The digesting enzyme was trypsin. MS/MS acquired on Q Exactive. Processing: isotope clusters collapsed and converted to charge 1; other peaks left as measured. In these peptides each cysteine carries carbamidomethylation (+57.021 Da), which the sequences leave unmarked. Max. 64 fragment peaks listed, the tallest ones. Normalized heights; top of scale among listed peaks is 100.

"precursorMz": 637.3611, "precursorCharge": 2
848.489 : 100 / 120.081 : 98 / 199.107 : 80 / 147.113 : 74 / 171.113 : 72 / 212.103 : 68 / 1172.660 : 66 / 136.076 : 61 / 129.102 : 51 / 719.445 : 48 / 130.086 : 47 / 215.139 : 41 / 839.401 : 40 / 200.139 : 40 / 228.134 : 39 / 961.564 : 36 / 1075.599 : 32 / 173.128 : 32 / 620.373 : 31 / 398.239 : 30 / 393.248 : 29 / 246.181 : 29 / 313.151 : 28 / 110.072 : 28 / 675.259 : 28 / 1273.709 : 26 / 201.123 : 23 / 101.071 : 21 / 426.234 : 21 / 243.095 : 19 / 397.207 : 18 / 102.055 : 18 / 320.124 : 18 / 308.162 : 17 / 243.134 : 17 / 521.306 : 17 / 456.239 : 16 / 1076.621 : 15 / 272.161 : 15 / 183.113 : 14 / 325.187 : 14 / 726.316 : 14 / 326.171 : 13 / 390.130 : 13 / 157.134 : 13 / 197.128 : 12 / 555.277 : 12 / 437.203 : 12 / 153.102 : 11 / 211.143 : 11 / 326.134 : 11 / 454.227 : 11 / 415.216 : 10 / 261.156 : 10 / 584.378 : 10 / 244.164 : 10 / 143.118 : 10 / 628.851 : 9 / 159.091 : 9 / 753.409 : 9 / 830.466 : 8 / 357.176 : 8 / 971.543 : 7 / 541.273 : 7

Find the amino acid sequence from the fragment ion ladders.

Precursor at m/z 637.3611 and 2+, hence neutral mass 1272.708 Da.

y series | from C-terminus | start H2O + H+ (19.018):
y1 147.113: +128.095 = K
y2 246.181: +99.068 = V
y3 393.248: +147.067 = F
y4 521.306: +128.058 = Q
y5 620.373: +99.067 = V
y6 719.445: +99.072 = V
y7 848.489: +129.044 = E
y8 961.564: +113.075 = L/I
y9 1075.599: +114.035 = N
y10 1172.660: +97.061 = P
Gap from the last y ion to MH+: 101.05 = T

b ladder (N-terminus first), start = proton (1.007):
b2 199.107: +198.100 = a gap that fits P + T (order open)
b3 313.151: +114.044 = N
b4 426.234: +113.083 = L/I
b5 555.277: +129.043 = E
b7 753.409: +198.132 = tentatively V + V

matched_peptide = TPNIEVVQFVK; calculated_mass = 1272.708 Da. Telling L from I takes more than these masses.

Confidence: firm
What each peak is: imm. Q 101.071, imm. E 102.055, imm. F 120.081, y1-18 129.102, y1-17 130.086, y1 147.113, a2 171.113, b2 199.107, NI-28 internal 200.139, PN internal 212.103, IE-28 internal 215.139, NI internal 228.134, IE internal 243.134, y2 246.181, b3 313.151, PNI internal 325.187, NIE internal 357.176, y3 393.248, a4 398.239, b4 426.234, PNIE internal 454.227, y4 521.306, b5 555.277, y5 620.373, precursor-17(2+) 628.851, y6 719.445, b7 753.409, y7-18 830.466, y7 848.489, y8 961.564, y9 1075.599, y10 1172.660, precursor 1273.709